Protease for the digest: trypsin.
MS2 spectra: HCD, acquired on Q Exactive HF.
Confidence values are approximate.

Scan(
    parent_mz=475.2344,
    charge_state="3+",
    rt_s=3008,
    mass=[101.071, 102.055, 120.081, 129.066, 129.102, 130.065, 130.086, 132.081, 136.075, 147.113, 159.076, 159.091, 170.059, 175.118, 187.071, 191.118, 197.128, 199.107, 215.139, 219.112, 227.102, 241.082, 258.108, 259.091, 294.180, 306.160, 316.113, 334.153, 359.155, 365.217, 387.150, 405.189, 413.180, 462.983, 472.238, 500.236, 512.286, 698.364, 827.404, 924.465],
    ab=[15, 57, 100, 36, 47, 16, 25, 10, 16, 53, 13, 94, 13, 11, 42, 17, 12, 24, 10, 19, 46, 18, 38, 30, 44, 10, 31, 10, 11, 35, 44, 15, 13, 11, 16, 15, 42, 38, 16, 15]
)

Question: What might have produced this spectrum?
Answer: AGEEIPEWFAFK [firm, 99%]

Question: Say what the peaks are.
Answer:
147.11,y1+
294.18,y2+
365.22,y3+
512.29,y4+
698.36,y5+
827.40,y6+
924.47,y7+
129.07,b2+
258.11,b3+
387.15,b4+
500.24,b5+
129.10,y1-H2O+
130.09,y1-NH3+
101.07,a2+
359.16,a4+
472.24,a5+
159.08,int. GE-CO
187.07,int. GE
191.12,int. FA-CO
199.11,int. PE-CO
219.11,int. FA
227.10,int. PE
241.08,int. EE-H2O
259.09,int. EE
306.16,int. WF-CO
316.11,int. GEE
334.15,int. WF
405.19,int. WFA
413.18,int. PEW
102.06,immonium E
120.08,immonium F
159.09,immonium W

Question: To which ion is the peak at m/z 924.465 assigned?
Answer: You are looking at y7+ at m/z 924.465, which corresponds to the last 7 residues (PEWFAFK), charge 1+.